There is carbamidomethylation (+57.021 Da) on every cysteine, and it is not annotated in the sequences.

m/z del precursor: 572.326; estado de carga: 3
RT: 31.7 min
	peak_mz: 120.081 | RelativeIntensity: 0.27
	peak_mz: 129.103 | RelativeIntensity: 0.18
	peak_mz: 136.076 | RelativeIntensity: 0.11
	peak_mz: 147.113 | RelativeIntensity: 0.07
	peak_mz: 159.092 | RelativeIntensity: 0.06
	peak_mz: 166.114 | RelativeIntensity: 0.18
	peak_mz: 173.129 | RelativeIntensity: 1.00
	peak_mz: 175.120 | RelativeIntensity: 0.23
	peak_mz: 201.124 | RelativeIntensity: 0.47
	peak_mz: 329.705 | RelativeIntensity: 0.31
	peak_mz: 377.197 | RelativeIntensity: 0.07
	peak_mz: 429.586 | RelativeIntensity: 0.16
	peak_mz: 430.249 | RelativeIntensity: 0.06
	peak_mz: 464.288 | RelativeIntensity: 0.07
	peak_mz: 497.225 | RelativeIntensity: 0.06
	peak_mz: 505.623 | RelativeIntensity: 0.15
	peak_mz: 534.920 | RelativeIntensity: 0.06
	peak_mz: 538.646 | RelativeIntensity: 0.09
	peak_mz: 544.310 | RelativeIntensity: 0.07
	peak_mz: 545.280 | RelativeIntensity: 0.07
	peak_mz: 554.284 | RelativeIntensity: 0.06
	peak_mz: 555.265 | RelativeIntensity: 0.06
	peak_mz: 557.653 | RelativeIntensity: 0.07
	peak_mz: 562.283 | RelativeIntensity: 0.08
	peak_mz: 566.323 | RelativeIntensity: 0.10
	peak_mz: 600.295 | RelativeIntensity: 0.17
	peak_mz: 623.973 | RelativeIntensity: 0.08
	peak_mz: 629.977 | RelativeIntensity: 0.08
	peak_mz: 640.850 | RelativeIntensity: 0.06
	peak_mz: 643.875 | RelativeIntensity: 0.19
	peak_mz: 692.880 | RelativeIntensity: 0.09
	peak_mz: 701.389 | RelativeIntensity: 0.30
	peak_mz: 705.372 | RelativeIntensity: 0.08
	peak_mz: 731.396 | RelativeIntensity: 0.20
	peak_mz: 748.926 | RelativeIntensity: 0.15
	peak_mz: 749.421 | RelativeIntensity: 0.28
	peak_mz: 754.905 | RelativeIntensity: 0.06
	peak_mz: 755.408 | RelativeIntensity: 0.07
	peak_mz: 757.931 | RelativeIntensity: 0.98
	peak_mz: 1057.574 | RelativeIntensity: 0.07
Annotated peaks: y1 +R 175.120, y2²⁺ +R 166.114, y5²⁺ +VVE 329.705, y10²⁺ 643.875, y11²⁺ +D 701.389, y12²⁺ +L 757.931, y12³⁺ 505.623, y13³⁺ +V 538.646, b2 +TV 201.124, b9 1057.574, b12²⁺ +VVE 692.880, y12-H2O²⁺ 748.926, y12-NH3²⁺ 749.421, a2 173.129, precursor-H2O³⁺ 566.323
Best match: TVLDMLIRDVVERR - 90%
Modifications: none | Elemental formula: C73H131N23O22S | Precursor neutral mass: 1713.956 Da | Order taken from the database: M5-D9, V10-E12

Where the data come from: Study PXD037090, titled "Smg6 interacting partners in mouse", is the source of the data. Source organism: Mus musculus. Sample conditions: material: chromatoid body from testis; genotype: control (Smg6 floxed, Ngn3-Cre negative); extract: DDX4 immunoprecipitation (chromatoid body isolation). The protease used was trypsin. Instrument used: LTQ Orbitrap Elite. Fragmentation used: HCD.